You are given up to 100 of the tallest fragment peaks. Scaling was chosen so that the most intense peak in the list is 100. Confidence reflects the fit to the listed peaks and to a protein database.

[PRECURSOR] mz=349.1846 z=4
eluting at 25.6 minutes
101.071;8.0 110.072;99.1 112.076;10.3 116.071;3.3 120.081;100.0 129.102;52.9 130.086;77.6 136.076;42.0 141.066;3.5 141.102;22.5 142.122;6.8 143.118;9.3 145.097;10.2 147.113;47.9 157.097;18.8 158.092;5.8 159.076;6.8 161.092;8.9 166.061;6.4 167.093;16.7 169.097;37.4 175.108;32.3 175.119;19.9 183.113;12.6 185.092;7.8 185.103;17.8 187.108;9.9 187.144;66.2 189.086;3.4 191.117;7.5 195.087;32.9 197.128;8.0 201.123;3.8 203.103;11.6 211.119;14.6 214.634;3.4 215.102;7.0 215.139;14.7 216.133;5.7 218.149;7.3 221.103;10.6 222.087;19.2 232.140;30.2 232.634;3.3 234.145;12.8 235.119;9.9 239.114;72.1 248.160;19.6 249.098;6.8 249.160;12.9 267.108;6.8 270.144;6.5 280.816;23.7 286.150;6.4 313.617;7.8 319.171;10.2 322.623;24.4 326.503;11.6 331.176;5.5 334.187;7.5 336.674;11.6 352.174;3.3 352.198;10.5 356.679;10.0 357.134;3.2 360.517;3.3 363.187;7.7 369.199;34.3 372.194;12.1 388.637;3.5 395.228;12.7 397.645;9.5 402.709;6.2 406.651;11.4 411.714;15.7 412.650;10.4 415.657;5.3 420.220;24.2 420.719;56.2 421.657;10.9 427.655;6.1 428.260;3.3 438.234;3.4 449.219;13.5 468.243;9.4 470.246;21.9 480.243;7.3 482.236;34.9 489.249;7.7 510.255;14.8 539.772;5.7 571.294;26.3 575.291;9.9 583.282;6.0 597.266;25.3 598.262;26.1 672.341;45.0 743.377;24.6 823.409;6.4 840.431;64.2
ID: TTITHPATTTHGR
Confidence: very strong
Modifications: none | Error: -1.2 ppm | Bond coverage: 11 of 12 | Residues the ladder does not order: none
Peak identities: immonium H (110.07); y1-NH3+ (158.09); a2+ (175.11); y1+ (175.12); b2-H2O+ (185.09); y3++ (185.10); b2+ (203.10); y2+ (232.14); int(PAT) (270.14); y8+++ (280.82); y5++ (286.15); y9+++ (326.50); int(ITH-H2O) (334.19); y6++ (336.67); y3-NH3+ (352.17); int(ITH) (352.20); y7-H2O++ (363.19); y3+ (369.20); y7++ (372.19); y8-H2O++ (411.71); y8++ (420.72); y4+ (470.25); y9-H2O++ (480.24); y9++ (489.25); y10++ (539.77); y5+ (571.29); y6+ (672.34); y7+ (743.38); y8-NH3+ (823.41); y8+ (840.43)

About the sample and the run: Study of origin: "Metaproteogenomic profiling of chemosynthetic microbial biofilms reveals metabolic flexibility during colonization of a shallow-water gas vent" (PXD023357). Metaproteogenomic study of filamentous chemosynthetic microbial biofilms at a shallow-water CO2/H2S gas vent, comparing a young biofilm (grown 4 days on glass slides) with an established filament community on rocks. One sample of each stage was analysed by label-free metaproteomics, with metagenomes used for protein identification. Experimental condition: organism: microbial mat metagenome (Epsilon- and Gammaproteobacteria); material: filamentous microbial biofilm; setting: shallow-water marine gas vent, about 3 m depth; extract: total protein, Laemmli buffer and urea, in-gel trypsin digest; method: label-free nanoLC-MS/MS, C18, Q Exactive HF, data-dependent acquisition. Proteins were cut into peptides with trypsin.